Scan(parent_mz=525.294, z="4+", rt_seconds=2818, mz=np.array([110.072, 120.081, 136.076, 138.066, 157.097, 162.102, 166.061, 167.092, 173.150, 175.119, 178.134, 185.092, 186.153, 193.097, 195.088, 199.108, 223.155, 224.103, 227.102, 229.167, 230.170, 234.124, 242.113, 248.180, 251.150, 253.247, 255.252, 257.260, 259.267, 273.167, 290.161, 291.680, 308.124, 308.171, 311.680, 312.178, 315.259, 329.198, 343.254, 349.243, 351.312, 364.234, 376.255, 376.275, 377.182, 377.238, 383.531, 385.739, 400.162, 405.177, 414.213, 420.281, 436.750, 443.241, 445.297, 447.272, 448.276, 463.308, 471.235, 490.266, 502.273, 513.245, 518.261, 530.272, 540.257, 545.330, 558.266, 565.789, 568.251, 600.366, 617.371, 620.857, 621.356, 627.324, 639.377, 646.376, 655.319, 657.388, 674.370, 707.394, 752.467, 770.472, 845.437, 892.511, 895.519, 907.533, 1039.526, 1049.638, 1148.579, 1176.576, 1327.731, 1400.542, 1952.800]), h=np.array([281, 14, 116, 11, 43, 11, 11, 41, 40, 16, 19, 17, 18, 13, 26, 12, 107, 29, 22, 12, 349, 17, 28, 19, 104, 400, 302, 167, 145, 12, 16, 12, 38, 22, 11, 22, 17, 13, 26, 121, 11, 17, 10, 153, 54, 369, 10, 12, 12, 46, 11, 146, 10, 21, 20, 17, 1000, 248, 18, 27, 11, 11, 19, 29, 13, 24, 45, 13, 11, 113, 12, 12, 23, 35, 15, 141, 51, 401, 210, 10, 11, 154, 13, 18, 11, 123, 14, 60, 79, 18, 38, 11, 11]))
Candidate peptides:
* (tmt)-FAPEPSGYLHIGHSK(tmt) (prob. 99%)
Mods: a TMT 6/10/11-plex tag on the N-terminus and a TMT 6/10/11-plex tag on K15
Molecular formula: C92[13C]8H150N22[15N]2O25
Protein's organism: Pisum sativum
Observed mass: 2097.147 Da
Order taken from the database: G7-L9
Ion assignments: 376.275 [y1], 463.308 [y2], 600.366 [y3], 657.388 [y4], 329.198 [y4 2+], 770.472 [y5], 385.739 [y5 2+], 907.533 [y6], 620.857 [y9 2+], 1327.731 [y10], 377.238 [b1], 448.276 [b2], 545.330 [b3], 674.370 [b4], 445.297 [y2-H2O], 223.155 [y2-H2O 2+], 291.680 [y3-H2O 2+], 639.377 [y4-H2O], 752.467 [y5-H2O], 349.243 [a1], 420.281 [a2], 646.376 [a4], 157.097 [int(PS-CO)], 167.092 [int(GH-CO)], 185.092 [int(PS)], 195.088 [int(GH)], 199.108 [int(PE-CO)], 224.103 [int(PSG-H2O)], 227.102 [int(PE)], 242.113 [int(PSG)], 251.150 [int(LH)], 308.124 [int(SGY)], 308.171 [int(HIG)], 364.234 [int(LHI)], 405.177 [int(PSGY)], 414.213 [int(YLH)], 471.235 [int(GYLH)], 518.261 [int(PSGYL)], 655.319 [int(PSGYLH)], 110.072 [H immonium], 120.081 [F immonium], 136.076 [Y immonium], 230.170 [whole tag]

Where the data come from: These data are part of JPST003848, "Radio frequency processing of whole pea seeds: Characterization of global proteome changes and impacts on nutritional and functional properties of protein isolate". Derived from Lathyrus oleraceus subsp. oleraceus. Sample details: material: seed protein isolate. The digest was prepared with trypsin. Run on Q Exactive.